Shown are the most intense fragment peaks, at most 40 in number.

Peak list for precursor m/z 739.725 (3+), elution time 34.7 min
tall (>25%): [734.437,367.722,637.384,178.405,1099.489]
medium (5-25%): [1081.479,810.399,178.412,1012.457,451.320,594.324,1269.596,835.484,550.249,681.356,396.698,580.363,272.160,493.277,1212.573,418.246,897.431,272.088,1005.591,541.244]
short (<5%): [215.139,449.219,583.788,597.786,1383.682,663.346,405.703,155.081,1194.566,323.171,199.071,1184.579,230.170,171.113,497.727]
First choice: (+304.21)-GMTSESDSIGLTPGEK(+304.21)
Estimated probability: 99%
Mods: a TMTpro tag on the N-terminus and a TMTpro tag on K16; Formula: C81[13C]14H159N19[15N]4O34S; Calculated monoisotopic mass: 2216.1492 Da; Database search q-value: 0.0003; From protein: DNA mismatch repair protein Msh6 (MSH6, P52701); Species: Homo sapiens
Fragment assignments:
  734.437 y4
  367.722 y4²⁺
  637.384 y3
  1099.489 b8
  1081.479 b8-H2O
  810.399 b5
  1012.457 b7
  451.320 y1
  594.324 b3
  1269.596 b10
  835.484 y5
  681.356 b4
  580.363 y2
  272.160 int(GLT)
  493.277 b2
  1212.573 b9
  418.246 y5²⁺
  897.431 b6
  1005.591 y7
  215.139 int(LT)
  663.346 b4-H2O
  155.081 int(PG)
  1194.566 b9-H2O
  1184.579 a9
  171.113 int(IG)

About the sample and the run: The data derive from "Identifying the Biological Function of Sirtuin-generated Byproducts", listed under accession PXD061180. Sample from Homo sapiens. Proteolytic enzyme: trypsin. MS2 spectra: HCD, acquired on Orbitrap Fusion Lumos.